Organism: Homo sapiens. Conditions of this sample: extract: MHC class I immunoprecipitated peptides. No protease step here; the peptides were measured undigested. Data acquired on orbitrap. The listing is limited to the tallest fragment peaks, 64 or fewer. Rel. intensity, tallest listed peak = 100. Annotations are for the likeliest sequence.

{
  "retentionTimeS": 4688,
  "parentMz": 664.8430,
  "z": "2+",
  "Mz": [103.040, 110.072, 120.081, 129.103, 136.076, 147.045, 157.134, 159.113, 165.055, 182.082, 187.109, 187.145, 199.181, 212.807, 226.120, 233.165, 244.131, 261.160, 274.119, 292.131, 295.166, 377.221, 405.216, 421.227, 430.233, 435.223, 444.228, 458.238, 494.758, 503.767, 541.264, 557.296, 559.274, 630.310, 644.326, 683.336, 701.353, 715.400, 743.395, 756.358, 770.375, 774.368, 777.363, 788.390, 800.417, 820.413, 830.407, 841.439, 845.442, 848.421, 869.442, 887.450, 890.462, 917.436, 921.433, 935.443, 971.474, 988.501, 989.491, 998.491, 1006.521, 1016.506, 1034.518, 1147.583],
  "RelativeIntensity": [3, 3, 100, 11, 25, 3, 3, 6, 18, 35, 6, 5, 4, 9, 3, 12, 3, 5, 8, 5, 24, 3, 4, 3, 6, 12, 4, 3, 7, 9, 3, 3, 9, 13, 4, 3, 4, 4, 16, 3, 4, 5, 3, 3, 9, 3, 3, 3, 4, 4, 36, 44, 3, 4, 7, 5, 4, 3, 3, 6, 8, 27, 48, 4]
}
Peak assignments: immonium F = 120.081, b10+ = 1034.518, b9+ = 887.450, b9-H2O+ = 869.442, y1+ = 182.082, b10-H2O+ = 1016.506, immonium Y = 136.076, y2+ = 295.166, b7+ = 743.395, b6+ = 630.310, internal FI-CO = 233.165, b9-H2O++ = 435.223, b5+ = 559.274, b8+ = 800.417, a10+ = 1006.521, internal GSF-H2O = 274.119, b2+ = 187.109, a2+ = 159.113, b4+ = 430.233, internal GSF = 292.131, internal FI = 261.160, a7+ = 715.400, b9++ = 444.228, internal LGSF = 405.216, internal DK = 244.131, b5-H2O+ = 541.264
Best match: VSDKEALGSFIY 0.99
PTMs: none
Elemental formula: C61H93N13O20
Backbone bonds with an ion: 9 of 11
Source protein: Integral membrane protein 2C (ITM2C, Q9NQX7)
Residues: 208-219
Observed mass: 1327.671 Da
Residues whose order the peaks leave open: V1-S2, D3-K4